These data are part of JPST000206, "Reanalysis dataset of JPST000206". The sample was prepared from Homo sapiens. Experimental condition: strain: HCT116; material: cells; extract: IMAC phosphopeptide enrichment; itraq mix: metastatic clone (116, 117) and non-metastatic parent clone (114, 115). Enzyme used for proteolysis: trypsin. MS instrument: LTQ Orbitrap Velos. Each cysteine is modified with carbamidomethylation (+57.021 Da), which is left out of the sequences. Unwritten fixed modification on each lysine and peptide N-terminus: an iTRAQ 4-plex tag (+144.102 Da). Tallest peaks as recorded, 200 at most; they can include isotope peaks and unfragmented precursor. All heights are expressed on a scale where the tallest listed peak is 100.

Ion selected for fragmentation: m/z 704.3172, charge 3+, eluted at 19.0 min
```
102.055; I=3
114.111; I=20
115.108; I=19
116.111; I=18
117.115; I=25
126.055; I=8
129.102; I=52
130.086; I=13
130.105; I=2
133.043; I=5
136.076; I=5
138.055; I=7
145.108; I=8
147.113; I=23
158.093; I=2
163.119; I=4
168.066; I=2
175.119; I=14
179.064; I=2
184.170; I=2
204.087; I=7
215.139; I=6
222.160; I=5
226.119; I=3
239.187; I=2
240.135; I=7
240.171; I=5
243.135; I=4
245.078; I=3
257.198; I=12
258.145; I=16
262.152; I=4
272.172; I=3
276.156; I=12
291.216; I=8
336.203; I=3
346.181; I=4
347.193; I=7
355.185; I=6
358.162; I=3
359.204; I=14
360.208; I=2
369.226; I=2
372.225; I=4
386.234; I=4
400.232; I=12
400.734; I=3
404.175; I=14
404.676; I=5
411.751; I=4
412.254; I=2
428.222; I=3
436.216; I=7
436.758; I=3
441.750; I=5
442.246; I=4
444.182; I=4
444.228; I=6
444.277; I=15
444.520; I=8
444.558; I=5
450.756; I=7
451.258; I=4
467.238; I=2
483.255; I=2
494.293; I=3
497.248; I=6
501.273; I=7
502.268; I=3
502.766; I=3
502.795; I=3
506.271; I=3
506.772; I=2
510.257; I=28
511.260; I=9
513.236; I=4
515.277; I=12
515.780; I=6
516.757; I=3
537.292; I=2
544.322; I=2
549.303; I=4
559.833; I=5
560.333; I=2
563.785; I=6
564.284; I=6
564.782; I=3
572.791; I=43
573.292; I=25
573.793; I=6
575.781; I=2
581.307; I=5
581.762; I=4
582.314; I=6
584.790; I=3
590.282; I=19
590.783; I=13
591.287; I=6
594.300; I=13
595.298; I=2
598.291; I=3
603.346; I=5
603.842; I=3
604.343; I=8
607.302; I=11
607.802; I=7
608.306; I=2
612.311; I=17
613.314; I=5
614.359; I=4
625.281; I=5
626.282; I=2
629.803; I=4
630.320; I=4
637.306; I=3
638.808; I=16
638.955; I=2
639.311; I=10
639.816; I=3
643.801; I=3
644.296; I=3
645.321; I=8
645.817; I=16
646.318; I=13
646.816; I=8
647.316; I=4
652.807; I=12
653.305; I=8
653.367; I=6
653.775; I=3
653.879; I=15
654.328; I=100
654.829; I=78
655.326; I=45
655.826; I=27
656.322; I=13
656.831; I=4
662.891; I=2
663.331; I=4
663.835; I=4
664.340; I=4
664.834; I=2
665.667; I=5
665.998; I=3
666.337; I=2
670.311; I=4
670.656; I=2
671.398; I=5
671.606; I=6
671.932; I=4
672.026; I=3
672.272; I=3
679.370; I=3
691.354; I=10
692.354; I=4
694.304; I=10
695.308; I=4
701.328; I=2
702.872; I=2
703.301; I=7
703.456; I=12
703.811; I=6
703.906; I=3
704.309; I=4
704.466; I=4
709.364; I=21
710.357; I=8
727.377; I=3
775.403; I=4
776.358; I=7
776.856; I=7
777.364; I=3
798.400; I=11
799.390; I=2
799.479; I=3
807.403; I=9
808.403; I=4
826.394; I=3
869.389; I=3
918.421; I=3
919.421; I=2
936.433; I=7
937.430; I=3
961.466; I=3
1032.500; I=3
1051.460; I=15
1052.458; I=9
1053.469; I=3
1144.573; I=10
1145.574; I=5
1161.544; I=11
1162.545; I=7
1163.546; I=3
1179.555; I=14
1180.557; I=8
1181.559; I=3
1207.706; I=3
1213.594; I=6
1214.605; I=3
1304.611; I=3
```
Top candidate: IRQEQTEDCPPSS[+79.9663]PSR
Est. probability: 85%
Next best: IRQEQTEDCPPS[+79.9663]SPSR [15%]
The site of the modification is ambiguous.
Modifications: phosphorylation on S13 | Molecular formula: C79[13C]3H136N26[15N]O34PS | Theoretical neutral mass: 2109.9272 Da | Error: +1.2 ppm | Bond coverage: 10 of 15 | Protein: Isoform 4 of 26S proteasome non-ATPase regulatory subunit 6 (PSMD6, Q15008-4) | Protein positions: 54-69 | Organism: Homo sapiens | Precursor neutral mass: 2109.930 Da | Stretches of unproven order: I1-E4, P11-S13
Annotated peaks for the leading candidate: 102.06 -> immonium E, 114.11 -> reporter, 115.11 -> reporter, 116.11 -> reporter, 117.12 -> reporter, 133.04 -> immonium C(cam), 145.11 -> tag ion, 158.09 -> y1-NH3, 175.12 -> y1, 262.15 -> y2, 336.20 -> b4(2+), 355.19 -> y7-H3PO4(2+), 359.20 -> y3, 360.21 -> y3 iso1, 400.23 -> b5(2+), 400.73 -> b5(2+) iso1, 404.18 -> y7(2+), 404.68 -> y7(2+) iso1, 428.22 -> y4-H3PO4, 441.75 -> b6-H2O(2+), 442.25 -> b6-NH3(2+), 450.76 -> b6(2+), 451.26 -> b6(2+) iso1, 506.27 -> b7-H2O(2+), 506.77 -> b7-H2O(2+) iso1, 515.28 -> b7(2+), 515.78 -> b7(2+) iso1, 563.79 -> b8-H2O(2+), 564.28 -> b8-H2O(2+) iso1, 564.78 -> b8-H2O(2+) iso2, 572.79 -> b8(2+), 573.29 -> b8(2+) iso1, 573.79 -> b8(2+) iso2, 612.31 -> y6-H3PO4, 613.31 -> y6-H3PO4 iso1, 643.80 -> b9-H2O(2+), 644.30 -> b9-NH3(2+), 652.81 -> b9(2+), 653.31 -> b9(2+) iso1, 671.40 -> b4, 701.33 -> b10(2+), 704.31 -> precursor(3+), 709.36 -> y7-H3PO4, 710.36 -> y7-H3PO4 iso1, 869.39 -> y8-H3PO4, 1144.57 -> b8, 1145.57 -> b8 iso1, 1304.61 -> b9